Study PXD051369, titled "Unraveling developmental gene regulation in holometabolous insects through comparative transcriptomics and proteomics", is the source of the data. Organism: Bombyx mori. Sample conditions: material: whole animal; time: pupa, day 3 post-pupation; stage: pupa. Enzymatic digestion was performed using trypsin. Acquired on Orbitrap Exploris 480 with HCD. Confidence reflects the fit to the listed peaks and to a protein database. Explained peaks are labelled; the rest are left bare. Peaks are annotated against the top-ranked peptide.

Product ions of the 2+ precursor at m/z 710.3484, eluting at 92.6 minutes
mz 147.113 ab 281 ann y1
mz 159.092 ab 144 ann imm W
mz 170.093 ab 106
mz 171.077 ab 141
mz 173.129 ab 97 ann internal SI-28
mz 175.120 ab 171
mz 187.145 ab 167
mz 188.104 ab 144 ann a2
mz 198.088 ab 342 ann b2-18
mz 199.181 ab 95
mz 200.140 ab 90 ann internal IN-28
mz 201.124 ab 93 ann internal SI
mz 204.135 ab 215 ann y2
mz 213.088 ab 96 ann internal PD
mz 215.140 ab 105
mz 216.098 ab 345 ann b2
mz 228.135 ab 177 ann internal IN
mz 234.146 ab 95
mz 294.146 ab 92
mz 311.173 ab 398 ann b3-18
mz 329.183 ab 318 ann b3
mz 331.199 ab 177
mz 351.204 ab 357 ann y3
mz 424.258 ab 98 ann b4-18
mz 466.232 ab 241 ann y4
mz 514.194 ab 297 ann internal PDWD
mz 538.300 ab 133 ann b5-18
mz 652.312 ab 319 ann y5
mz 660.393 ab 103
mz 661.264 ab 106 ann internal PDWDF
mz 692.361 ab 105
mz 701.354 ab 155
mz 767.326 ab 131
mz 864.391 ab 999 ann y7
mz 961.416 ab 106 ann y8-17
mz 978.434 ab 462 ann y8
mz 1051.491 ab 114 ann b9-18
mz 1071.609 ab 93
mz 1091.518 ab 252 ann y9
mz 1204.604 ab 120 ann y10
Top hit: QSIINPDWDFGK [99%]
PTMs: none | Chemical formula: C65H94N16O20 | Calculated monoisotopic mass: 1418.6830 Da | Mass error: -0.6 ppm | Matched intensity: 79% | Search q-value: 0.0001 | Measured neutral mass: 1418.682 Da | Order not shown by the fragments: Q1-S2, P6-D7